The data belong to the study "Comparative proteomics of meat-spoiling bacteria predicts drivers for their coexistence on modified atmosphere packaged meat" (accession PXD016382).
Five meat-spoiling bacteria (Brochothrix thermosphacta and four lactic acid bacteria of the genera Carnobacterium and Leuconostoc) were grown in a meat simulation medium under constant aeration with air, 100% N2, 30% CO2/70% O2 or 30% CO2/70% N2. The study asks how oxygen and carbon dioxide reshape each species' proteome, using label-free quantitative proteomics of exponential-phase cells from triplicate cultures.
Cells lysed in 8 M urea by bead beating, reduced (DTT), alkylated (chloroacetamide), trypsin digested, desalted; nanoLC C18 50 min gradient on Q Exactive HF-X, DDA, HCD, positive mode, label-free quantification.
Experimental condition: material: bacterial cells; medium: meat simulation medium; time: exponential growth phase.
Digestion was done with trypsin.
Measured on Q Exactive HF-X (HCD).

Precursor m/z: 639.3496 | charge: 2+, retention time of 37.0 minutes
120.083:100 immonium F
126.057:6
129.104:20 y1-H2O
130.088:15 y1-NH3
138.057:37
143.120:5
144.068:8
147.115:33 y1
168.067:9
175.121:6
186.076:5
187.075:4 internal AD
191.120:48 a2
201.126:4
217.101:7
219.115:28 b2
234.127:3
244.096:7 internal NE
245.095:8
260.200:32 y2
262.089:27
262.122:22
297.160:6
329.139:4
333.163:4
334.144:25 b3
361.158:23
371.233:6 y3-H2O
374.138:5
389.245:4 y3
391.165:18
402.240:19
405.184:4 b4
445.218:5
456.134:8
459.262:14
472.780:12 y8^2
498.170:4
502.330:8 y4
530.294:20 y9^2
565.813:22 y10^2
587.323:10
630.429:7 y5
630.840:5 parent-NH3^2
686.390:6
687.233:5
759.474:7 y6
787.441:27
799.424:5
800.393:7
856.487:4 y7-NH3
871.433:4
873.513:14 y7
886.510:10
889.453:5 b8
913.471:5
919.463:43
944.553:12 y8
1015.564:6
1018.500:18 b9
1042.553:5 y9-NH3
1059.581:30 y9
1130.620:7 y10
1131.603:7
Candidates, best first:
1. FADANEKLEIK, probability 99%
Chemical formula: C57H92N14O19
Theoretical neutral mass: 1276.6663 Da
Precursor error: +14.3 ppm
Intensity explained: 56%
Cleavages seen: 10 of 10
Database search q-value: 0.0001
Residues the ladder does not order: none